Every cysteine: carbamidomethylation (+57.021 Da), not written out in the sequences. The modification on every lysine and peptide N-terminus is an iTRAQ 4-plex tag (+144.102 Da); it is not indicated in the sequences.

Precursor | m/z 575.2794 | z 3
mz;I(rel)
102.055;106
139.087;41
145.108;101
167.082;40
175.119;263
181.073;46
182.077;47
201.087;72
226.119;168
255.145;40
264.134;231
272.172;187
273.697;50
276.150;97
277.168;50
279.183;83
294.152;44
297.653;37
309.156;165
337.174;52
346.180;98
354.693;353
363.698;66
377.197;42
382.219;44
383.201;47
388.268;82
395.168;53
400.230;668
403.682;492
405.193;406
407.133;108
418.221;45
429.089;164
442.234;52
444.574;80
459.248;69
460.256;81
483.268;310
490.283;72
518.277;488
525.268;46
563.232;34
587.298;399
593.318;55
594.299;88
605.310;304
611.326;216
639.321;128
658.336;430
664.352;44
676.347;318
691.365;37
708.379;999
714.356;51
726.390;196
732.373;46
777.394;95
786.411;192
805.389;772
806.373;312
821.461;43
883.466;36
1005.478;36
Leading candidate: MEISAELPQT[+79.9663]PQR
Match confidence: very high
Modified residues: phosphorylation on T10; Theoretical neutral mass: 1722.8134 Da; Error: +1.7 ppm; Explained intensity: 71%; Protein's organism: Homo sapiens; Precursor neutral mass: 1722.816 Da
Fragment annotation:
* 708.379 = y6-H3PO4+
* 805.389 = b6+
* 400.230 = y3+
* 403.682 = y6++
* 518.277 = b3+
* 658.336 = b5-H2O+
* 405.193 = b2+
* 587.298 = b4-H2O+
* 354.693 = y6-H3PO4++
* 676.347 = b5+
* 483.268 = y4-H3PO4+
* 605.310 = b4+
* 175.119 = y1+
* 611.326 = y5-H3PO4+
* 226.119 = internal PQ
* 407.133 = internal PQT[+79.9663]
* 102.055 = immonium E
* 145.108 = cleaved tag
* 276.150 = b1+
* 777.394 = a6+
* 201.087 = internal AE
* 490.283 = a3+
* 395.168 = y6-NH3++
* 383.201 = y3-NH3+
* 382.219 = y3-H2O+
* 821.461 = y7-H3PO4+
* 377.197 = a2+
* 563.232 = y4-H2O+

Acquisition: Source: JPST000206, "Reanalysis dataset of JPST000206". Sample species: Homo sapiens. IMAC phosphopeptide enrichment, iTRAQ labelling (metastatic 116/117, parent 114/115), SCX fractionation, reversed-phase LC-MS/MS on LTQ Orbitrap Velos with HCD or CID fragmentation. The sample: strain: HCT116; material: cells; extract: IMAC phosphopeptide enrichment; itraq mix: metastatic clone (116, 117) and non-metastatic parent clone (114, 115). Digested with trypsin. For these measurements the instrument was LTQ Orbitrap Velos.